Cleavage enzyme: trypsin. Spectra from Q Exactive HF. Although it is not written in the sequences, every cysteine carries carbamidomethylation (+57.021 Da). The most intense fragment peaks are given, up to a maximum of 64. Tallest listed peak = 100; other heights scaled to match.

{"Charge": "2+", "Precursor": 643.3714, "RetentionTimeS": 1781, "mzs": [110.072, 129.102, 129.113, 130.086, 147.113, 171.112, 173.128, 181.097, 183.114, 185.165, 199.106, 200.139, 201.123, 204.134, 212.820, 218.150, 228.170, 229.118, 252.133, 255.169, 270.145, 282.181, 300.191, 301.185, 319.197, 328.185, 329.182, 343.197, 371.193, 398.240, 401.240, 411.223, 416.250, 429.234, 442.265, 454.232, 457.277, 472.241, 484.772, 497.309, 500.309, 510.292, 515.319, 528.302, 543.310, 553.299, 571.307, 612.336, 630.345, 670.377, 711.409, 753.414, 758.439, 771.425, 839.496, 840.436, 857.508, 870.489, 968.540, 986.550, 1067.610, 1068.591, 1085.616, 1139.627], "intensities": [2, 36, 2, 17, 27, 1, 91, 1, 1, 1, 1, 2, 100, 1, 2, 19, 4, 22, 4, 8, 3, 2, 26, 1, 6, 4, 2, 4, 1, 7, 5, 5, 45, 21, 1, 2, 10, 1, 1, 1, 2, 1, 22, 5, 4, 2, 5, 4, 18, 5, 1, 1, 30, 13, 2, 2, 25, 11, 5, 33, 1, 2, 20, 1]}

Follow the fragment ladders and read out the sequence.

The precursor m/z of 643.3714 at charge 2+ translates to a neutral mass of 1284.728 Da.

The y ladder begins at 19.018 (water plus a proton) and is read from the C-terminus:
y1 147.113: +128.095 = K
y2 218.150: +71.037 = A
y3 319.197: +101.047 = T
y4 416.250: +97.053 = P
y5 515.319: +99.069 = V
y6 630.345: +115.026 = D
y7 758.439: +128.094 = K
y8 857.508: +99.069 = V
y9 986.550: +129.042 = E
y10 1085.616: +99.066 = V
Whole peptide (MH+) minus the last y ion: 200.12 = a gap (could be L/I + S, or T + V, in either order)

b ladder, read from the N-terminal end, beginning with a proton (1.007):
b2 201.123: +200.116 = a gap (could be L/I + S, or T + V, in either order)
b3 300.191: +99.068 = V
b4 429.234: +129.043 = E
b5 528.302: +99.068 = V
b7 771.425: +243.123 = a gap (could be D + K, or R + S, in either order)
b8 870.489: +99.064 = V
b10 1068.591: +198.102 = a gap (could be P + T, in either order)
b11 1139.627: +71.036 = A
Difference between MH+ less water and the last b ion: 128.10 = K

These singly charged ions give only part of the sequence: (200.116 Da)VEVKDVPTAK.

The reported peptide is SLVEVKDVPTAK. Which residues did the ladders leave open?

SL accounts for the 200.116 gap (calc. 200.116).
Its calculated mass is 1284.729 Da, and the precursor gives 1284.728.

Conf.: 0.99
Fragment annotation:
| m/z | ion |
|---|---|
| 129.102 | y1-H2O |
| 130.086 | y1-NH3 |
| 147.113 | y1 |
| 171.112 | internal PT-CO |
| 173.128 | a2 |
| 181.097 | internal PT-H2O |
| 183.114 | b2-H2O |
| 199.106 | internal PT |
| 200.139 | y2-H2O |
| 201.123 | b2 |
| 218.150 | y2 |
| 228.170 | internal VK |
| 229.118 | internal VE |
| 252.133 | internal PTA-H2O |
| 270.145 | internal PTA |
| 282.181 | b3-H2O |
| 300.191 | b3 |
| 301.185 | y3-H2O |
| 319.197 | y3 |
| 328.185 | internal VEV |
| 343.197 | internal VKD |
| 398.240 | y4-H2O |
| 401.240 | a4 |
| 411.223 | b4-H2O |
| 416.250 | y4 |
| 429.234 | b4 |
| 442.265 | internal VKDV |
| 472.241 | internal EVKD |
| 484.772 | y9-H2O 2+ |
| 497.309 | y5-H2O |
| 500.309 | a5 |
| 510.292 | b5-H2O |
| 515.319 | y5 |
| 528.302 | b5 |
| 543.310 | y10 2+ |
| 612.336 | y6-H2O |
| 630.345 | y6 |
| 753.414 | b7-H2O |
| 758.439 | y7 |
| 771.425 | b7 |
| 839.496 | y8-H2O |
| 857.508 | y8 |
| 870.489 | b8 |
| 968.540 | y9-H2O |
| 986.550 | y9 |
| 1067.610 | y10-H2O |
| 1068.591 | b10 |
| 1085.616 | y10 |
| 1139.627 | b11 |